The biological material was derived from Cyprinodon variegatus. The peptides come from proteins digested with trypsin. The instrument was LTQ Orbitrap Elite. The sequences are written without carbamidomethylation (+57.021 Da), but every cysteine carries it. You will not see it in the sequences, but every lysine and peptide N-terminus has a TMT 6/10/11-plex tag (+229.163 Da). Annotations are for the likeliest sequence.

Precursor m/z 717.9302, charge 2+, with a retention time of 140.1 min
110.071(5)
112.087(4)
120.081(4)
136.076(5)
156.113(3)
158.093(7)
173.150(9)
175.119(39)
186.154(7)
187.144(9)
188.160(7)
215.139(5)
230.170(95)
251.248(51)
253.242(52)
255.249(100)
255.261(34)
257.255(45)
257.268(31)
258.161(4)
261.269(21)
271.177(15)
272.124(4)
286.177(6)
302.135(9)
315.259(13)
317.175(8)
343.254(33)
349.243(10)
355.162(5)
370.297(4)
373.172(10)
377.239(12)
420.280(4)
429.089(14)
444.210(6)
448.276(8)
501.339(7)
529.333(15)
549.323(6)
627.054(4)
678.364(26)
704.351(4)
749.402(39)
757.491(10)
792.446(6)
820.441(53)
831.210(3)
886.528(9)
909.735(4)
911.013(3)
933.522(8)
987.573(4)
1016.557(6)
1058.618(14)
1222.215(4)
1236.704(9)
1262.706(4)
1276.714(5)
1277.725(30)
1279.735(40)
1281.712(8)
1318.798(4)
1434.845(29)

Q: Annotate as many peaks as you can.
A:
175.119: y(1)
757.491: y(7)
886.528: y(8)
987.573: y(9)
1058.618: y(10)
377.239: b(1)
448.276: b(2)
549.323: b(3)
678.364: b(4)
749.402: b(5)
820.441: b(6)
933.522: b(7)
158.093: y(1)-17
271.177: y(2)-17
1016.557: b(8)-18
349.243: a(1)
420.280: a(2)
792.446: a(6)
1434.845: parent
272.124: internal-EAA
286.177: internal-AIT
302.135: internal-ATE
373.172: internal-ATEA
112.087: R-17 immonium
120.081: F immonium
230.170: tag ion

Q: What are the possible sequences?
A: FATEAAITILR - confident, 99%

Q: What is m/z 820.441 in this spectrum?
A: m/z 820.441 = b(6); the first 6 residues (FATEAA), charge 1+.

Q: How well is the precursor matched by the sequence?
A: Error +0.9 ppm vs. calculated m/z 717.9295.

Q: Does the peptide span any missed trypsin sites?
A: Missed cleavages: none.

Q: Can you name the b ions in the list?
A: b1, b2, b3, b4, b5, b6 and b7.